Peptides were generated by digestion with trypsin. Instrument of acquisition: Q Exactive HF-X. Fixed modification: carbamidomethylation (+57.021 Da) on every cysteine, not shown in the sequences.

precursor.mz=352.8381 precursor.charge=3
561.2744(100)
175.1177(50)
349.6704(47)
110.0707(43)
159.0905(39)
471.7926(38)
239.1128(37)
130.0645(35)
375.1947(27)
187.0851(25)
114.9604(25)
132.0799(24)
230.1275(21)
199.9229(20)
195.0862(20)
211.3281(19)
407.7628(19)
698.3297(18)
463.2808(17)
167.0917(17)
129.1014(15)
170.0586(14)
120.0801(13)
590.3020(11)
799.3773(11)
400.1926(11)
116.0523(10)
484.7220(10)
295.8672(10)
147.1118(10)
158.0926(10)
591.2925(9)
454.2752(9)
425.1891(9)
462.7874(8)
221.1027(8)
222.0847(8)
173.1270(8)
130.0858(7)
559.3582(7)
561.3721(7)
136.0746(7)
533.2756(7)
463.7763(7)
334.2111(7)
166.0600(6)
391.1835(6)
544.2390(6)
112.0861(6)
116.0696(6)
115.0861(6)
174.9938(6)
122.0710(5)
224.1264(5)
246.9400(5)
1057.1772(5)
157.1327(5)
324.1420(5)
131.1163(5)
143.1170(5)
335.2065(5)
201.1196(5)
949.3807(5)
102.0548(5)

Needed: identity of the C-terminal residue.
Arginine, R.

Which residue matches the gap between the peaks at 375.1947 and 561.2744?
It works out to 186.0797, which fits tryptophan (W) (residue mass 186.0793).

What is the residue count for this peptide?
It has 8 residues.

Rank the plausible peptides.
AWTHWAER
Est. probability: 0.98

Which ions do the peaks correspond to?
y1 at 175.1177, y3 at 375.1947, y4 at 561.2744, y5 at 698.3297, y5 2+ at 349.6704, y6 at 799.3773, y6 2+ at 400.1926, y1-NH3 at 158.0926, y6-H2O 2+ at 391.1835, y7-NH3 2+ at 484.7220, a2 at 230.1275, internal-TH-H2O at 221.1027, internal-TH at 239.1128, internal-HW at 324.1420, internal-WTH at 425.1891, E immonium at 102.0548, H immonium at 110.0707, R-NH3 immonium at 112.0861, W immonium at 159.0905